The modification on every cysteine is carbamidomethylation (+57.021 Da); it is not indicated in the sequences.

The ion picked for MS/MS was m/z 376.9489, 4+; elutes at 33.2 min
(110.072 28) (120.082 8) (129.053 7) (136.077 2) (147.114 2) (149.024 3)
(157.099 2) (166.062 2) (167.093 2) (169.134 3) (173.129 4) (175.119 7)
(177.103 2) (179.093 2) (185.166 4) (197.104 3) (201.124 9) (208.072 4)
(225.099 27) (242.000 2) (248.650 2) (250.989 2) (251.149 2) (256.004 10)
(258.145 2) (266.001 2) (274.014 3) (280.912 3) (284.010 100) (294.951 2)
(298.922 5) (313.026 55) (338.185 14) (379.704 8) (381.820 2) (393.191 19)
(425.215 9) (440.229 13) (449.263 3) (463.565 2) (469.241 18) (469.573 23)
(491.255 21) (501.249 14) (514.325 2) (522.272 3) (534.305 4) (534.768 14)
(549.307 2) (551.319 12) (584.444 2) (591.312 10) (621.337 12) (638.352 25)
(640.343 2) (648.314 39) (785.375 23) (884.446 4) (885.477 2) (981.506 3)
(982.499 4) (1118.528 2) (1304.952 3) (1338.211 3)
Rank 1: VSHLSPVHFYYR
Confidence in the match: 0.99
Modifications: none | Elemental formula: C72H101N19O17 | Calculated mass: 1503.7623 Da | Mass error: +2.8 ppm | Explained intensity: 45% | Backbone bonds with an ion: 11 of 11 | Organism: Homo sapiens | Stretches of unproven order: none
Peak labels:
ion	m/z
immonium H	110.072
immonium F	120.082
immonium Y	136.077
y1	175.119
y2	338.185
y5^2	393.191
SHLS internal	425.215
y10^3	440.229
y11^3	469.241
y11^3 M+1	469.573
y7^2	491.255
y3	501.249
y8^2	534.768
y9^2	591.312
b6	621.337
y4	648.314
y5	785.375
y6	884.446
y7	981.506

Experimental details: Origin (species): Homo sapiens. Fragmentation method: HCD.